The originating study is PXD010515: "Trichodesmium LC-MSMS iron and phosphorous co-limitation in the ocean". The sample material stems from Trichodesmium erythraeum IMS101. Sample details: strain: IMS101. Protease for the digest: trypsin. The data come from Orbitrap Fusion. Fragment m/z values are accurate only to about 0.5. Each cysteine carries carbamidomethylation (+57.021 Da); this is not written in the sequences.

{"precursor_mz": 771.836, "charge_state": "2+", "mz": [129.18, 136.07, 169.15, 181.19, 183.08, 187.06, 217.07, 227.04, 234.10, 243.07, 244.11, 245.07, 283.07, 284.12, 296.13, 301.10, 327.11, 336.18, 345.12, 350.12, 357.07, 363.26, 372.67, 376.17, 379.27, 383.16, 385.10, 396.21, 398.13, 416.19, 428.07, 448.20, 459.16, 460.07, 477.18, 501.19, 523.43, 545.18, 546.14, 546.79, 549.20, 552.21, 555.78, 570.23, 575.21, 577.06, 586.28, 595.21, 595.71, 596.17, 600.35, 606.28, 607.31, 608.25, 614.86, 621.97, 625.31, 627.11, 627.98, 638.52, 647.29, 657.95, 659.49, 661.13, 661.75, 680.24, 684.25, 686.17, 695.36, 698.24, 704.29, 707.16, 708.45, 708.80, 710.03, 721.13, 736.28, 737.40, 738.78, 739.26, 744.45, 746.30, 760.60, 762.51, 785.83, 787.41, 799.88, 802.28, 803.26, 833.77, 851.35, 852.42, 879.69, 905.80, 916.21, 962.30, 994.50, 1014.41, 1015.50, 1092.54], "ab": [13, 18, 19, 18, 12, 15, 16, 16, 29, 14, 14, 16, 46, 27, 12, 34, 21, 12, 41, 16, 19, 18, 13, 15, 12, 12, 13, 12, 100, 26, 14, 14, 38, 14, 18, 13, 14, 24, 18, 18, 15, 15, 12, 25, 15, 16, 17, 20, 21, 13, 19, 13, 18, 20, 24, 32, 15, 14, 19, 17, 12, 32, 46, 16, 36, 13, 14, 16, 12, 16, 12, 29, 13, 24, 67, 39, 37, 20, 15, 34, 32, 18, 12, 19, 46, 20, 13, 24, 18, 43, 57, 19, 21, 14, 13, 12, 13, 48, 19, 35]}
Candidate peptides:
- EGNDLYN[+0.9840]EMIESK - 0.90
PTMs: deamidation on N7
Formula: C64H99N15O27S
Calculated mass: 1541.6556 Da
Backbone bonds with an ion: 9 of 12
From protein: ATP synthase subunit beta (atpD, Q10Z38)
Residues: 198-210
Observed mass: 1541.657 Da
Residues the ladder does not order: E1-G2, M9-I10, S12-K13
Fragment matches:
- Imm-Y, 136.07
- b2, 187.06
- y2-17, 217.07
- y2, 234.10
- b3-18, 283.07
- b3, 301.10
- y3-18, 345.12
- y3, 363.26
- b4-18, 398.13
- b4, 416.19
- a5, 501.19
- y5, 607.31
- y10^2, 621.97
- y6, 736.28
- y6 iso1, 737.40
- y7, 851.35
- y7 iso1, 852.42
- y8, 1014.41
- y8 iso1, 1015.50